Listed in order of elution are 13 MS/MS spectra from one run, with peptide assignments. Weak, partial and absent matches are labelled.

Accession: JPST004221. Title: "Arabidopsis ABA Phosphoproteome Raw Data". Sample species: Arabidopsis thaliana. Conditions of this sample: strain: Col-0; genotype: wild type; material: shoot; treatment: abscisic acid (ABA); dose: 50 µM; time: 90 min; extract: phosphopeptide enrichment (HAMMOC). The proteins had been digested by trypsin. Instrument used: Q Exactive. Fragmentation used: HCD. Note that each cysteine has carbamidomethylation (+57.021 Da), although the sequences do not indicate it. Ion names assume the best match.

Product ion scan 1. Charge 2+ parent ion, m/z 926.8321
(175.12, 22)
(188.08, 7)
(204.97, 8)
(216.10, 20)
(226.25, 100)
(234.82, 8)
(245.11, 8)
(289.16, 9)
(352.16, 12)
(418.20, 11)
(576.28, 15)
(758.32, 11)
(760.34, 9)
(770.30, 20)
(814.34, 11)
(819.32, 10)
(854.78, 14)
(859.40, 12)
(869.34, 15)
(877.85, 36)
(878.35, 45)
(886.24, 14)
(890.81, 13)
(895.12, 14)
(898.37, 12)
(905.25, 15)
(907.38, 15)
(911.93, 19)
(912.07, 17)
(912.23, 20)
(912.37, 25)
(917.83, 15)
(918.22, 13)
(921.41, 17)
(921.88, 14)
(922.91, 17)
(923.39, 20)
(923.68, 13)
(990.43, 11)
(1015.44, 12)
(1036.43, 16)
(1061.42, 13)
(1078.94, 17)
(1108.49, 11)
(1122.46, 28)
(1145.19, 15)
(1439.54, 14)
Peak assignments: y1 (175.12) | b2 (216.10) | y2 (289.16) | y3 (418.20) | y5 (576.28) | y14-H3PO4^2 (770.30) | precursor-H3PO4^2 (877.85) | precursor-H3PO4^2+i (878.35) | y8 (907.38) | precursor-H2O^2 (917.83) | y9 (1036.43)
Peptide: NTTAS[Phospho]DM[Oxidation]ESDESAENR
Estimated confidence: 60%
Lower-ranked matches: NTT[Phospho]ASDM[Oxidation]ESDESAENR (30%)
These differ only in where the modification sits.

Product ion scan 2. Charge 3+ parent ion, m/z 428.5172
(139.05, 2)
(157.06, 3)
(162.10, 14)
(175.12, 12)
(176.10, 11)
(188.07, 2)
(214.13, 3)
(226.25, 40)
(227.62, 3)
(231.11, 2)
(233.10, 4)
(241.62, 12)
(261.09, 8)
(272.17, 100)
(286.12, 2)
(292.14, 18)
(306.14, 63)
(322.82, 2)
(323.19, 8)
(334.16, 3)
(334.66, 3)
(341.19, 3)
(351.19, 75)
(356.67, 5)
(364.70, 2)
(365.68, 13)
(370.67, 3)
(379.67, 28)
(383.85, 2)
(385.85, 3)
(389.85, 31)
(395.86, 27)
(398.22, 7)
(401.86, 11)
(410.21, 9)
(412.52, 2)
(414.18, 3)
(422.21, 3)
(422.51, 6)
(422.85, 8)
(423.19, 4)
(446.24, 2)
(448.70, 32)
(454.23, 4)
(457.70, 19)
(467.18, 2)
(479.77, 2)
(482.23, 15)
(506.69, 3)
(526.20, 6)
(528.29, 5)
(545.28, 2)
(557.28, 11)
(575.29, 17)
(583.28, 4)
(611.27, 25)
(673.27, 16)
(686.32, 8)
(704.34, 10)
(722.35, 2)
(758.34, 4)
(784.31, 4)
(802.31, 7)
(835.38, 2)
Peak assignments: y1 (175.12) | b3^2 (176.10) | b2 (214.13) | internal ME-CO (233.10) | b4^2 (241.62) | internal ME (261.09) | y2 (272.17) | b5^2 (306.14) | a3 (323.19) | b3-NH3 (334.16) | y3-H3PO4 (341.19) | b3 (351.19) | b6-H2O^2 (370.67) | b6^2 (379.67) | precursor-H3PO4^3 (395.86) | b7-H2O^2 (414.18) | precursor-H2O^3 (422.51) | precursor-H2O^3+i (422.85) | b7^2 (423.19) | a4 (454.23) | b8-H3PO4^2 (457.70) | y7^2 (467.18) | b4 (482.23) | b8^2 (506.69) | y4 (526.20) | y5-H3PO4 (575.29) | a5 (583.28) | b5 (611.27) | y5 (673.27) | y6-H3PO4 (704.34) | b6 (758.34) | y6-H2O (784.31) | y6 (802.31) | y7-H3PO4 (835.38)
Peptide: RGHMEFSS[Phospho]PR
Estimated confidence: 95%
Formula: C50H79N18O18PS | Matched intensity: 68% | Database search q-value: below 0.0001

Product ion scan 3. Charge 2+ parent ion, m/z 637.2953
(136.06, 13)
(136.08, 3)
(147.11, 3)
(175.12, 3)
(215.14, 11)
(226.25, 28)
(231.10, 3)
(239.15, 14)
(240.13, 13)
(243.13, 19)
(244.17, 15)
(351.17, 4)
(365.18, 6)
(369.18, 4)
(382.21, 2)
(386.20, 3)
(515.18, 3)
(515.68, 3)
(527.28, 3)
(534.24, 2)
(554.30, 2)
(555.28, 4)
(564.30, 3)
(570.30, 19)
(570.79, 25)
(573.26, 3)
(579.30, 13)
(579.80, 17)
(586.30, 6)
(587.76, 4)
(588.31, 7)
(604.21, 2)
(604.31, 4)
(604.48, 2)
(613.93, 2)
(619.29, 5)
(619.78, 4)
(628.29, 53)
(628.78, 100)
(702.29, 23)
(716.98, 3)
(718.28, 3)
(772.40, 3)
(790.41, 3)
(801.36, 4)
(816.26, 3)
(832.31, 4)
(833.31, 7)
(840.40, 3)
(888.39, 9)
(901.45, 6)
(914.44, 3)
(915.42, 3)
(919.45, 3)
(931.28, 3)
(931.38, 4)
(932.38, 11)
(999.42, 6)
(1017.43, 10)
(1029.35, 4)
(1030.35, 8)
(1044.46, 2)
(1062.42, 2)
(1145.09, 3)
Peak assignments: y1 (147.11) | b2-H2O (239.15) | b2-NH3 (240.13) | y2 (244.17) | b3-NH3 (369.18) | b3 (386.20) | b5-H2O (554.30) | b5-NH3 (555.28) | y10^2 (573.26) | precursor-H3PO4^2 (588.31) | y6-H3PO4 (604.31) | precursor-H2O^2 (628.29) | precursor-NH3^2 (628.78) | y6 (702.29) | y8-H3PO4 (790.41) | y7 (801.36) | y8 (888.39) | y9-H3PO4 (919.45) | y9-H2O (999.42) | y9 (1017.43)
Peptide: QKESVGFSS[Phospho]PK
Estimated confidence: 75%
Lower-ranked matches: QKESVGFS[Phospho]SPK (25%)
These differ only in where the modification sits.

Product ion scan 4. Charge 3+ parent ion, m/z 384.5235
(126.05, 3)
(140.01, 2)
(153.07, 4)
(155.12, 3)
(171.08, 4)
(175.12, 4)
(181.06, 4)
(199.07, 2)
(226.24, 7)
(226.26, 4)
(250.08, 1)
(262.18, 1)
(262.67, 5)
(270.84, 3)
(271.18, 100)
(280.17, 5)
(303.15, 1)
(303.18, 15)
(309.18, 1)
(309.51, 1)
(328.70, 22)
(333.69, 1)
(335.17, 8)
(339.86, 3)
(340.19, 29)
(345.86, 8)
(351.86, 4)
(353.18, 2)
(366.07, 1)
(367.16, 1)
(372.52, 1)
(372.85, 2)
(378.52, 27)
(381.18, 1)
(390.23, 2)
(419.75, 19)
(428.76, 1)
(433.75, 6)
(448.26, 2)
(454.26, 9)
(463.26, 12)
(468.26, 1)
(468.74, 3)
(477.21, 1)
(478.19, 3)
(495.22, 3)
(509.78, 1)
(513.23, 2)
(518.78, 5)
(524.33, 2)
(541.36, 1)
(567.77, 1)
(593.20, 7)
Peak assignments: y1 (175.12) | b2-NH3 (199.07) | y4-NH3^2 (262.67) | y4^2 (271.18) | y5^2 (328.70) | precursor-H3PO4^3 (351.86) | b3-NH3 (366.07) | precursor-H2O^3 (378.52) | y7-H3PO4^2 (419.75) | y8-H3PO4^2 (463.26) | y7^2 (468.74) | b5-H3PO4 (513.23) | y4-NH3 (524.33) | y4 (541.36) | b5-H2O (593.20)
Peptide: QSS[Phospho]LDPIRR
Estimated confidence: 95%
Formula: C44H79N16O18P | Matched intensity: 58% | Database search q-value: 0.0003

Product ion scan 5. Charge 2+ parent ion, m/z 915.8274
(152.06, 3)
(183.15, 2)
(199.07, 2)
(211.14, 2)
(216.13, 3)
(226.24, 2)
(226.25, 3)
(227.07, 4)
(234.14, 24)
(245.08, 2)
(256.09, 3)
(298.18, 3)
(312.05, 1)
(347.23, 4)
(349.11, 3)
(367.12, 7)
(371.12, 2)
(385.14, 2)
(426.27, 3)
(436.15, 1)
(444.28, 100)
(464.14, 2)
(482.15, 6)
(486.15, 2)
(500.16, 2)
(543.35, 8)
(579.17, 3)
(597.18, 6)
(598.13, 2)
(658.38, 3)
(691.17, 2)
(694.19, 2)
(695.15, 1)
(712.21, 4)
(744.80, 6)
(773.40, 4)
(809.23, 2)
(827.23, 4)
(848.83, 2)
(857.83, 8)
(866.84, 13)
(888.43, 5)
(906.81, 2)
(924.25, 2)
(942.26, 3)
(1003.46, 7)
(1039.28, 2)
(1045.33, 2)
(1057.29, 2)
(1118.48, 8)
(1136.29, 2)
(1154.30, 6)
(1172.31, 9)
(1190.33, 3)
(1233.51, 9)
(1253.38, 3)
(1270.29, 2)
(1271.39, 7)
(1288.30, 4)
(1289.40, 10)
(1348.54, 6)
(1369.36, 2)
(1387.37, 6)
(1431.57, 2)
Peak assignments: internal PI-CO (183.15) | internal PI (211.14) | y2-H2O (216.13) | b2-H2O (227.07) | y2 (234.14) | b2 (245.08) | internal PIS (298.18) | y3 (347.23) | b4-H3PO4 (385.14) | y4-H2O (426.27) | y4 (444.28) | b5-H3PO4 (500.16) | y5 (543.35) | y6 (658.38) | b6-H2O (695.15) | y14-H3PO4^2 (744.80) | y7 (773.40) | precursor-H3PO4^2 (866.84) | y8 (888.43) | precursor-H2O^2 (906.81) | y9 (1003.46) | y10 (1118.48) | b11-H3PO4 (1190.33) | y11 (1233.51) | b11-H2O (1270.29) | b11 (1288.30) | b12-H3PO4 (1289.40) | y12 (1348.54) | b12-H2O (1369.36) | b12 (1387.37) | y13-H3PO4 (1431.57)
Peptide: EDGT[Phospho]DDDDDDDVPISK
Estimated confidence: 99%
Formula: C68H104N17O40P | Matched intensity: 70% | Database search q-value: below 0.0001

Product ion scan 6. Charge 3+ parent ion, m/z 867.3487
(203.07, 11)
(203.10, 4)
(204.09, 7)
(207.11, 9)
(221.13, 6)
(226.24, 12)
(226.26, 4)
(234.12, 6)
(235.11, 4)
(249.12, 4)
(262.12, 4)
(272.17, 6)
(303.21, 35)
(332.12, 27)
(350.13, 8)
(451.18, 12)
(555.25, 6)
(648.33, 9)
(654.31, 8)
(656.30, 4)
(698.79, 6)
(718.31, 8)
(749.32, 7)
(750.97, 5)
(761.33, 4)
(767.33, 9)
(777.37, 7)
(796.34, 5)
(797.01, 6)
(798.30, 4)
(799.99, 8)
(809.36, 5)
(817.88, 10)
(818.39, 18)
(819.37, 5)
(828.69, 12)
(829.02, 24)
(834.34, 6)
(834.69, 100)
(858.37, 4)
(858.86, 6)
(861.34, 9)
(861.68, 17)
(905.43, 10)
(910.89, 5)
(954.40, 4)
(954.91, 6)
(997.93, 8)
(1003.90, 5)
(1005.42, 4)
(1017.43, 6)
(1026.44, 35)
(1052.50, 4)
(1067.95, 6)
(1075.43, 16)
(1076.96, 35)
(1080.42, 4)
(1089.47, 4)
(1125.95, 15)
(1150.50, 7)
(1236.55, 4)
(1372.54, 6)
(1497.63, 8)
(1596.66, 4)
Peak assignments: b2 (203.07) | internal SF-CO (207.11) | internal FT-CO (221.13) | internal SF (235.11) | internal FT (249.12) | y2 (303.21) | b3-H2O (332.12) | b3 (350.13) | b4 (451.18) | y5 (648.33) | y11-H3PO4^2 (698.79) | y12-H3PO4^2 (749.32) | y19^3 (750.97) | y6 (777.37) | y12^2 (798.30) | y20^3 (799.99) | precursor-H3PO4^3 (834.69) | precursor-H2O^3 (861.34) | precursor-NH3^3 (861.68) | y7 (905.43) | y15-H3PO4^2 (910.89) | y17-H3PO4^2 (997.93) | b10 (1005.42) | y18-H3PO4^2 (1026.44) | y18^2 (1075.43) | y19-H3PO4^2 (1076.96) | y9-H3PO4 (1089.47) | y19^2 (1125.95) | y20-H3PO4^2 (1150.50) | y10-H3PO4 (1236.55) | y12-H3PO4 (1497.63)
Peptide: DSFTGSSSHVTCFS[Phospho]DQETEDKR
Estimated confidence: 99%
Formula: C102H155N30O46PS | Matched intensity: 66% | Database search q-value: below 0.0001

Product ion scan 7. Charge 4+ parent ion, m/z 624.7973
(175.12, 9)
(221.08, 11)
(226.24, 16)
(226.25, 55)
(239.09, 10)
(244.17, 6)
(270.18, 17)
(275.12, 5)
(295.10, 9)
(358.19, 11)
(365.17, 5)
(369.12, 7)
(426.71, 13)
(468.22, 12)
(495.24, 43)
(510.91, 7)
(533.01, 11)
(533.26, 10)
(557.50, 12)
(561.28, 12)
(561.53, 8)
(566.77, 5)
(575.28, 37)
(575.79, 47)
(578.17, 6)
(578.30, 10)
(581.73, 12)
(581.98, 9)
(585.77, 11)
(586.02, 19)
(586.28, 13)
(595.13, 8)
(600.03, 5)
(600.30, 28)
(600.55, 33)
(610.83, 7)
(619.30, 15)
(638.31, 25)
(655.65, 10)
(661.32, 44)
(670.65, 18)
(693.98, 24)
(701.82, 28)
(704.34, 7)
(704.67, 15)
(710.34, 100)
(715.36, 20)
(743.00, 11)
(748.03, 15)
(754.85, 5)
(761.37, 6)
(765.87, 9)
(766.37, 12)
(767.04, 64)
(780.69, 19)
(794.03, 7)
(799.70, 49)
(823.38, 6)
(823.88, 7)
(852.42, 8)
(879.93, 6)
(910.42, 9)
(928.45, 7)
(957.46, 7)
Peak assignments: y1 (175.12) | b3 (270.18) | y5^2 (358.19) | y6^2 (426.71) | y11^3 (468.22) | y7^2 (495.24) | y12^3 (510.91) | y18^4 (557.50) | y4-NH3 (561.28) | y4 (578.30) | y19^4 (585.77) | y19^4+i (586.02) | y19^4+2i (586.28) | y20^4 (600.03) | precursor-H3PO4^4 (600.30) | precursor-H3PO4^4+i (600.55) | y15^3 (619.30) | y16^3 (638.31) | y17^3 (693.98) | y11^2 (701.82) | y5 (715.36) | y18^3 (743.00) | y12^2 (765.87) | y12^2+i (766.37) | y19^3 (780.69) | y20^3 (799.70) | y13^2 (823.38) | y13^2+i (823.88) | y6 (852.42) | y14^2 (879.93) | y15^2 (928.45)
Peptide: VGLFS[Phospho]GPLDKPNSDHHHQFQR
Estimated confidence: 99%
Formula: C107H159N34O34P | Matched intensity: 46% | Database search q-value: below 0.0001 | From protein: Probable protein phosphatase 2C 4 (PLL5, Q9LQN6)

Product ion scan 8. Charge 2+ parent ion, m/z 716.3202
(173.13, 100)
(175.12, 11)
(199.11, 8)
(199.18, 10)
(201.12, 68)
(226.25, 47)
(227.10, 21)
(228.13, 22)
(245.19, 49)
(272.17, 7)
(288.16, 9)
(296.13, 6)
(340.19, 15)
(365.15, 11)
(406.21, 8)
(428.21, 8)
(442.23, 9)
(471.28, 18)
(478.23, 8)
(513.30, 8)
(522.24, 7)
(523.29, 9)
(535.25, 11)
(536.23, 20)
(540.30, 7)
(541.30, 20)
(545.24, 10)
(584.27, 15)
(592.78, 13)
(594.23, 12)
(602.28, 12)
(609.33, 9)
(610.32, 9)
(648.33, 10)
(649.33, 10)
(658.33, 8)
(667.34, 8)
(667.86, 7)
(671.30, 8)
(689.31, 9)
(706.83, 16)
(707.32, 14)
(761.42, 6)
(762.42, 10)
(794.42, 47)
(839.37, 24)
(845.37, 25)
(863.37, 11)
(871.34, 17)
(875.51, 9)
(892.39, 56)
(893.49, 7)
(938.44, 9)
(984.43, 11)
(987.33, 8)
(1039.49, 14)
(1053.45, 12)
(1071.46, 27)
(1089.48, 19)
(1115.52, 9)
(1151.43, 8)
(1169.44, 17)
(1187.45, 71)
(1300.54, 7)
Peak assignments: a2 (173.13) | b2 (201.12) | y2 (245.19) | b3 (288.16) | internal PEL (340.19) | b5-H2O (428.21) | y4 (471.28) | y5-H3PO4 (540.30) | b7-H2O (602.28) | b8-H2O (689.31) | b8 (707.32) | b10-H3PO4 (863.37) | b12-H3PO4 (1089.48) | b12-H2O (1169.44) | b12 (1187.45) | b13 (1300.54)
Peptide: TVSGTSSSSS[Phospho]PELI
Estimated confidence: 80%
Lower-ranked matches: TVSGTSSSS[Phospho]SPELI (10%)
These differ only in where the modification sits.

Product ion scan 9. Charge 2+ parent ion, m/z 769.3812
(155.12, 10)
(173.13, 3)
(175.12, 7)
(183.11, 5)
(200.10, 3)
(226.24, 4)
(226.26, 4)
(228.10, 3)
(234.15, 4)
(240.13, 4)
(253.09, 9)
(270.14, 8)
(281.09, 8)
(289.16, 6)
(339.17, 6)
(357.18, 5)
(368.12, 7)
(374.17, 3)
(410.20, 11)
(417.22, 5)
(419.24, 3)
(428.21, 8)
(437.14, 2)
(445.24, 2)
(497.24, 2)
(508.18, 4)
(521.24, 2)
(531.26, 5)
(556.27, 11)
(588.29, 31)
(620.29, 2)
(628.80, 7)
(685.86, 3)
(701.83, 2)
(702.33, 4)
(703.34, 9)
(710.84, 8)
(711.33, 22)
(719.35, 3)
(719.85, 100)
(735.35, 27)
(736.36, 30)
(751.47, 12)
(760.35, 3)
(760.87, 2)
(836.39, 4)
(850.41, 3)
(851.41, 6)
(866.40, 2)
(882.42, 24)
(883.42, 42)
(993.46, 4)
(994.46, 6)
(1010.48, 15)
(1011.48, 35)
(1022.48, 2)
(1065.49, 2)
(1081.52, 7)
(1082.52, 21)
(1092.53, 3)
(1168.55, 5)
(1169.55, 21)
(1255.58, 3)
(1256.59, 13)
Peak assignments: y2 (234.15) | b3-H2O (240.13) | b5-H2O (428.21) | y11-H2O^2 (588.29) | b7 (620.29) | y7 (751.47) | precursor-NH3^2 (760.87) | b10-H3PO4 (883.42) | y10 (1092.53)
Peptide: GSLSTSSS[Phospho]PPPLLSK
Estimated confidence: 80%

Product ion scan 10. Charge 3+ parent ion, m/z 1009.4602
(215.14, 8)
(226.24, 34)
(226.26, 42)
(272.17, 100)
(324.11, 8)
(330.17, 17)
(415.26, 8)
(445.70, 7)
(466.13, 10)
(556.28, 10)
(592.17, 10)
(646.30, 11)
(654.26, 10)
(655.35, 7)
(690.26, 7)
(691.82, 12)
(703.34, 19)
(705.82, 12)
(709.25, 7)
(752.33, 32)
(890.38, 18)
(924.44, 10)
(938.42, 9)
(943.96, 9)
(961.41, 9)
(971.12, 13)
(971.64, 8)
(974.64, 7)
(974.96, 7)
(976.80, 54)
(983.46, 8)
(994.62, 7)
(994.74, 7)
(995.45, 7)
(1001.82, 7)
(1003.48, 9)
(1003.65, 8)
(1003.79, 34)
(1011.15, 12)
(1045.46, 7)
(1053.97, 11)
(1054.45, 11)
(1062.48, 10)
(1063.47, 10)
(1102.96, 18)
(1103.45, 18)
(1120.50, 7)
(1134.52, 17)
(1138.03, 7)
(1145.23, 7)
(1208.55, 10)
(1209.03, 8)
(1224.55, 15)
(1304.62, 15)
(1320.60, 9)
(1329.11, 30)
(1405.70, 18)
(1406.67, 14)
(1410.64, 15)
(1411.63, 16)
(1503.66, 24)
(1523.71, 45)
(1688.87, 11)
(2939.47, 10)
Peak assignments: b2 (215.14) | y2 (272.17) | b3 (330.17) | y7^2 (445.70) | y5-H3PO4 (556.28) | y12^2 (646.30) | y5 (654.26) | y6-H3PO4 (655.35) | y14-H3PO4^2 (703.34) | b12^2 (705.82) | y14^2 (752.33) | y7 (890.38) | b8 (924.44) | b17-H2O^2 (938.42) | y8 (961.41) | precursor-H3PO4^3 (976.80) | precursor-NH3^3 (1003.79) | y9-NH3 (1045.46) | y9 (1062.48) | y9+i (1063.47) | y20^2 (1120.50) | b11 (1224.55) | b25-H3PO4^2 (1329.11) | y14-H3PO4 (1405.70) | b12 (1410.64) | b12+i (1411.63) | y14 (1503.66) | b13 (1523.71)
Peptide: ITDITDQHGNEWLPDSAATAHVTNS[Phospho]PR
Estimated confidence: 95%
Formula: C125H193N38O48P | Matched intensity: 58% | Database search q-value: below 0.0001 | From protein: Putative retroelement pol polyprotein (At2g06950, Q9SLL4)

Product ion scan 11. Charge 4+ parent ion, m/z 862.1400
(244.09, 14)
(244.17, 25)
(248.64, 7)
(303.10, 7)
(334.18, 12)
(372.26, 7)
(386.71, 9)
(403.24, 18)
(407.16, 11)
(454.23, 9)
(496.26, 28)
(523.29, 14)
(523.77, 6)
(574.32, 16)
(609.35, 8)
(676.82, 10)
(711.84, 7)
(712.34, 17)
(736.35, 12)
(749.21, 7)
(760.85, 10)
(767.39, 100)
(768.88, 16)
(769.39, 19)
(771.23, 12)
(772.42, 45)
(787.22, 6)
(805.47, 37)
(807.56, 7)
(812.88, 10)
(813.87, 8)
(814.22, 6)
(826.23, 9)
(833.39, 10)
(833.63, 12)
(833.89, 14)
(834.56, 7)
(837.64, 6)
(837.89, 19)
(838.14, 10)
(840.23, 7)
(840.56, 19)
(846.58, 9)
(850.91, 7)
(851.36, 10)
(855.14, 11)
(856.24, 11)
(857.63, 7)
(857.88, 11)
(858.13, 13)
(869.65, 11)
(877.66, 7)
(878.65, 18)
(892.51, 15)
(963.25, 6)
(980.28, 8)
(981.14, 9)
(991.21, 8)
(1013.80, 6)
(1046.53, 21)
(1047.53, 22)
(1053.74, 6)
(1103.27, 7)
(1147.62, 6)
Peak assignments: b2 (244.09) | y4^2 (248.64) | y7^2 (403.24) | b3 (407.16) | y4 (496.26) | y11^2 (574.32) | y5 (609.35) | y7 (805.47) | precursor-H3PO4^4 (837.64) | precursor-H3PO4^4+i (837.89) | precursor-H3PO4^4+2i (838.14) | precursor-H2O^4 (857.63) | precursor-NH3^4 (857.88) | precursor-NH3^4+i (858.13) | y8 (892.51) | y27^3 (1013.80) | y11 (1147.62)
Peptide: QDYPCM[Oxidation]NEPKPTFYSGSLS[Phospho]PSASPVLPHSR
Estimated confidence: 25%
Lower-ranked matches: QDYPCM[Oxidation]NEPKPTFY[Phospho]SGSLSPSASPVLPHSR (10%); QDYPCM[Oxidation]NEPKPTFYSGS[Phospho]LSPSASPVLPHSR (10%); QDYPCM[Oxidation]NEPKPTFYS[Phospho]GSLSPSASPVLPHSR (10%)
These differ only in where the modification sits.

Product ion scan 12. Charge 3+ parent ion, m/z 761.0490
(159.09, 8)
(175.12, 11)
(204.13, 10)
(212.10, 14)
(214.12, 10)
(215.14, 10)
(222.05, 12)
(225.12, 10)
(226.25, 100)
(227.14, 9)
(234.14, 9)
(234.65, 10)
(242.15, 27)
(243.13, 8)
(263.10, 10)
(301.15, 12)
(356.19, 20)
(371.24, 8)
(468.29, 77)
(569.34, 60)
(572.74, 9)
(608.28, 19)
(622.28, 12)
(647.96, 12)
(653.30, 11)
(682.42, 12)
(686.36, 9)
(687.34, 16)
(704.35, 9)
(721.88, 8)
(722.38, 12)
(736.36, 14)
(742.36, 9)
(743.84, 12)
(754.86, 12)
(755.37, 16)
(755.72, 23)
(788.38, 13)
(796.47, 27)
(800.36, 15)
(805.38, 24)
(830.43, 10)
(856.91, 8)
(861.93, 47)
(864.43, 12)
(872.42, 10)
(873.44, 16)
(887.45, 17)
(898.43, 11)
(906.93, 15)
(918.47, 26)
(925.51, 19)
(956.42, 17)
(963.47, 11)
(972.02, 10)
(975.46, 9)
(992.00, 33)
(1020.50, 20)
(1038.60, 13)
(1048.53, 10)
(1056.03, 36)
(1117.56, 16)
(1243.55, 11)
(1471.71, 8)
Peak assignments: y1 (175.12) | b2-NH3 (225.12) | y4^2 (234.65) | b2 (242.15) | b3 (356.19) | y3 (371.24) | y4 (468.29) | y5 (569.34) | b10^2 (572.74) | b11^2 (622.28) | y6 (682.42) | precursor-NH3^3 (755.37) | y7 (796.47) | b14^2 (800.36) | b15^2 (856.91) | b16-H2O^2 (898.43) | y16^2 (906.93) | y8 (925.51) | y17^2 (963.47) | y18^2 (1020.50) | y9 (1038.60) | b11 (1243.55)
Peptide: LQNLAGQHS[Phospho]DVLENLTPPVR
Estimated confidence: 99%
Formula: C95H158N29O34P | Matched intensity: 38% | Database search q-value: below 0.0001

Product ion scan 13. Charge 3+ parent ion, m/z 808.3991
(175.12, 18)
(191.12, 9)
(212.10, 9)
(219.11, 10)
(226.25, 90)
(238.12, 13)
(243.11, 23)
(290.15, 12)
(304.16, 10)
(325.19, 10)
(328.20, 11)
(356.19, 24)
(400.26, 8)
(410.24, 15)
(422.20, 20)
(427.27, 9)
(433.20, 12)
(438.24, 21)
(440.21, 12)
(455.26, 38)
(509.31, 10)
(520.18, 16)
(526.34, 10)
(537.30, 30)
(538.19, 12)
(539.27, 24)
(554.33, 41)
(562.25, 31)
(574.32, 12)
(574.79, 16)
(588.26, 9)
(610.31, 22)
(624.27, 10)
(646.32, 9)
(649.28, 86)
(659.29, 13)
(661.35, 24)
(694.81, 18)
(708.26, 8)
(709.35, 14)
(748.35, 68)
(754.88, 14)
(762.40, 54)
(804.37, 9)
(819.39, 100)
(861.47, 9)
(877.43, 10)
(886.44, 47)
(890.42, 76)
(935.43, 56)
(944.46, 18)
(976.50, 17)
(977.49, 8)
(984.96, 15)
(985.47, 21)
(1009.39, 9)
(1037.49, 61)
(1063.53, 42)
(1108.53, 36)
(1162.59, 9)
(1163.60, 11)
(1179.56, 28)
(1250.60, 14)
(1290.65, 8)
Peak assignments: b3 (243.11) | internal PNL (325.19) | a4 (328.20) | b4 (356.19) | y4 (400.26) | internal VVPN (410.24) | a5 (427.27) | b5-NH3 (438.24) | b5 (455.26) | a6 (526.34) | b6-NH3 (537.30) | b6 (554.33) | y6 (574.32) | y13^2 (646.32) | y7 (661.35) | internal PNLS[Phospho]SE (708.26) | y8 (762.40) | y9 (861.47) | y18-H3PO4^2 (886.44) | y18^2 (935.43) | y10 (976.50) | y19^2 (984.96) | y19^2+i (985.47) | y11 (1063.53) | y12 (1162.59) | b12-H3PO4 (1163.60)
Peptide: AGNLVVPNLS[Phospho]SEVSDVTSSSGPVK
Estimated confidence: 60%
Lower-ranked matches: AGNLVVPNLSS[Phospho]EVSDVTSSSGPVK (35%)
These differ only in where the modification sits.